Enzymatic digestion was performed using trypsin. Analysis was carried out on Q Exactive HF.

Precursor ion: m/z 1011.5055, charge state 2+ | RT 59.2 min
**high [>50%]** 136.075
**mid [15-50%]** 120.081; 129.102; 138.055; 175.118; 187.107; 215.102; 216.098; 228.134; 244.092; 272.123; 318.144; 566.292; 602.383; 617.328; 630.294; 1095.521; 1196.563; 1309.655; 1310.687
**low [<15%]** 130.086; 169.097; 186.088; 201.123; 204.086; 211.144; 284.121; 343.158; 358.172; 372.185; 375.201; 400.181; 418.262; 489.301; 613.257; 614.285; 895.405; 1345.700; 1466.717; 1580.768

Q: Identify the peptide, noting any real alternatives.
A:
- VDVQDGVITSLYDLEAER 99%

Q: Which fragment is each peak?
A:
Imm-Y	136.075
y(5)	617.328
y(11)	1309.655
y(10)	1196.563
y(1)	175.118
int QD	244.092
b(2)	215.102
int QD-28	216.098
y(9)	1095.521
int VQ	228.134
int DGV	272.123
a(2)	187.107
int DVQ	343.158
int VQDG	400.181
y(3)	375.201
int SL	201.123
y(7)	895.405
y(3)-17	358.172
y(14)	1580.768
b(6)	614.285